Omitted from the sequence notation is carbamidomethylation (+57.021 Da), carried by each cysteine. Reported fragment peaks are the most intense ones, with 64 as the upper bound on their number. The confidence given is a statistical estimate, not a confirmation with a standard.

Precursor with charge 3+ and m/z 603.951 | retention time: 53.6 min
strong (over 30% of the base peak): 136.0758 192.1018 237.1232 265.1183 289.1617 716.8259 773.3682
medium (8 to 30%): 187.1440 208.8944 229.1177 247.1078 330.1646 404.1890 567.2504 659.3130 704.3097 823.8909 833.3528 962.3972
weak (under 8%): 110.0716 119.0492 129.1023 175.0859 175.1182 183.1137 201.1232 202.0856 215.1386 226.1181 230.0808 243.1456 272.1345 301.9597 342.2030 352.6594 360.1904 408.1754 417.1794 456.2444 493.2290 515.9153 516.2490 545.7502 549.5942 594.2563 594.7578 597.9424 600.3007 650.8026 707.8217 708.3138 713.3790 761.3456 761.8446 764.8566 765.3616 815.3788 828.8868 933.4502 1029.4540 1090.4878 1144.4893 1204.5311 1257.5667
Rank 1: YTLDLNKEEHYDNR
Estimated probability: 0.99
Mods: none
Elemental formula: C78H116N22O28
Monoisotopic mass: 1808.8329 Da
Explained intensity: 85%
Bond coverage: 13 of 13
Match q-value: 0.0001
Precursor neutral mass: 1808.831 Da
Order not shown by the fragments: none
Peaks accounted for: [(110.0716, "imm. H"), (136.0758, "imm. Y"), (175.1182, "y1"), (187.1440, "TL-CO internal"), (201.1232, "LD-CO internal"), (215.1386, "TL internal"), (229.1177, "LD internal"), (237.1232, "a2"), (243.1456, "NK internal"), (247.1078, "b2-H2O"), (265.1183, "b2"), (272.1345, "y2-NH3"), (289.1617, "y2"), (330.1646, "TLD internal"), (342.2030, "LDL internal"), (352.6594, "y5++"), (360.1904, "b3-H2O"), (404.1890, "y3"), (408.1754, "y6-H2O++"), (417.1794, "y6++"), (456.2444, "LDLN internal"), (493.2290, "b4"), (515.9153, "y12+++"), (516.2490, "y12+++ isotope"), (545.7502, "y8++"), (549.5942, "y13+++"), (567.2504, "y4"), (594.2563, "y9-NH3++"), (594.7578, "y9-NH3++ isotope"), (597.9424, "precursor-H2O+++"), (650.8026, "y10-NH3++"), (659.3130, "y10++"), (704.3097, "y5"), (707.8217, "y11-H2O++"), (708.3138, "y11-NH3++"), (716.8259, "y11++"), (761.3456, "b12++"), (761.8446, "b12++ isotope"), (764.8566, "y12-NH3++"), (765.3616, "y12-NH3++ isotope"), (773.3682, "y12++"), (815.3788, "y13-NH3++"), (823.8909, "y13++"), (833.3528, "y6"), (962.3972, "y7"), (1090.4878, "y8"), (1204.5311, "y9")]

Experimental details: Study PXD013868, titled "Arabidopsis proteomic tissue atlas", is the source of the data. The specimen is from Arabidopsis thaliana. The sample: strain: Columbia-0; genotype: wild type. Digestion of the proteins employed trypsin. Mass spectrometer: Q Exactive HF. Fragmentation method: HCD.